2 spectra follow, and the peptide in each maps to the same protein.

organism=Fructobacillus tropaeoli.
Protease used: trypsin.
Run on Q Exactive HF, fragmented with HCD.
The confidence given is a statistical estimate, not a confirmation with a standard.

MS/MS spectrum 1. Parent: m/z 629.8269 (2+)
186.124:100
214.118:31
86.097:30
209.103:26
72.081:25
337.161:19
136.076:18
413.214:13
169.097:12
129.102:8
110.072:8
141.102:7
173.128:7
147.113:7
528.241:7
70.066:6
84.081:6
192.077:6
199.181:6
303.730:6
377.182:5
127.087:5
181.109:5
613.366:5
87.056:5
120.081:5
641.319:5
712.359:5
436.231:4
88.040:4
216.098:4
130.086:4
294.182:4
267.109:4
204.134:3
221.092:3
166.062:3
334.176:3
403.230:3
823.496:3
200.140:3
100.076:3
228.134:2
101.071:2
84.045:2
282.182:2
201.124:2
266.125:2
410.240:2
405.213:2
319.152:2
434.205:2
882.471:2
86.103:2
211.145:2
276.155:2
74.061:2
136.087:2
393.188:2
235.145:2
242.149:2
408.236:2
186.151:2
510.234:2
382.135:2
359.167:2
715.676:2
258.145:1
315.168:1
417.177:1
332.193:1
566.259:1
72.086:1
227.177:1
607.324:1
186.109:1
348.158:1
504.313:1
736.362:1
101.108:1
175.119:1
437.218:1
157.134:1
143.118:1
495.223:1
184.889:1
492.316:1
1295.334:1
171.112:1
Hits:
1) NVYGLAIDHEK, almost certain, 99%
Annotated peaks: y1 147.113, y2 276.155, y3 413.214, y4 528.241, y5 641.319, y6 712.359, y8 882.471, b2 214.118, b3 377.182, b4 434.205, y1-H2O 129.102, y1-NH3 130.086, y2-H2O 258.145, y4-H2O 510.234, b3-H2O 359.167, b4-NH3 417.177, a1 87.056, a2 186.124, int. GL-CO 143.118, int. GL 171.112, int. YG 221.092, int. GLA 242.149, int. HE 267.109, int. YGL 334.176, int. DHE 382.135, int. YGLA 405.213, int. IDHE 495.223, immonium V 72.081, immonium E-H2O 84.045, immonium K-NH3 84.081, immonium L/I 86.097, immonium D 88.040, immonium K 101.108, immonium H 110.072, immonium Y 136.076
Probable co-eluting peptide: AHQVPLPLAQGK/2 at m/z 629.87, with y2 204.134, b2 209.103, y3 332.193, b3 337.161, y4 403.230, b4 436.231, y6 613.366

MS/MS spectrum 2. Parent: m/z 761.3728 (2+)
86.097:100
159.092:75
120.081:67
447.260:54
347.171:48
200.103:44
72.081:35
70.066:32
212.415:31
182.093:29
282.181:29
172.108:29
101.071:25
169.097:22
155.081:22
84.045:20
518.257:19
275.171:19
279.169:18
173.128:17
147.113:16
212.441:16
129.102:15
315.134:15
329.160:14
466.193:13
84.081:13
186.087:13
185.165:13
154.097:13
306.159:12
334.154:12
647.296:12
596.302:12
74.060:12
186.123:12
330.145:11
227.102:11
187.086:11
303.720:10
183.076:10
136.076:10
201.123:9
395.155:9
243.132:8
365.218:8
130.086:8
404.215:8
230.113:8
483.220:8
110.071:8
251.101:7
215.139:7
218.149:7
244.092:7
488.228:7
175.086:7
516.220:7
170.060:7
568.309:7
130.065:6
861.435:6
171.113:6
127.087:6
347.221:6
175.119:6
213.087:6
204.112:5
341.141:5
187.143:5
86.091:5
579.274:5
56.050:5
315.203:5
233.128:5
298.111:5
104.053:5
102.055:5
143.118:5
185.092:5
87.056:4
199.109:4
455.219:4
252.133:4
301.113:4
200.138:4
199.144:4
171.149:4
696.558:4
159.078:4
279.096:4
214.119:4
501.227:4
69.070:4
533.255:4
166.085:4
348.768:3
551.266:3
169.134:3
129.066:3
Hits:
1) QAFWQTLENEGAK, almost certain, 99%
Annotated peaks: y1 147.113, y2 218.149, y3 275.171, y4 404.215, y5 518.257, y6 647.296, y8 861.435, b2 200.103, b3 347.171, b4 533.255, y1-H2O 129.102, y1-NH3 130.086, y2-H2O 200.138, y2-NH3 201.123, y5-NH3 501.227, b2-H2O 182.093, b2-NH3 183.076, b3-H2O 329.160, b3-NH3 330.145, b4-NH3 516.220, a1 101.071, a2 172.108, int. GA 129.066, int. TL-CO 187.143, int. TL 215.139, int. QT 230.113, int. LE 243.132, int. EN 244.092, int. NEG 301.113, int. FW-CO 306.159, int. FW 334.154, immonium T 74.060, immonium E-H2O 84.045, immonium K-NH3 84.081, immonium L/I 86.097, immonium N 87.056, immonium E 102.055, immonium F 120.081, immonium W 159.092

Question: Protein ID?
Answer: ATPase component (DppD) (FTRO_0080150, A0A3F3H137).

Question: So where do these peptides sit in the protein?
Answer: NVYGLAIDHEK (293-303), QAFWQTLENEGAK (338-350).

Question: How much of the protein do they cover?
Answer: 7% of the sequence (24 out of 350 residues).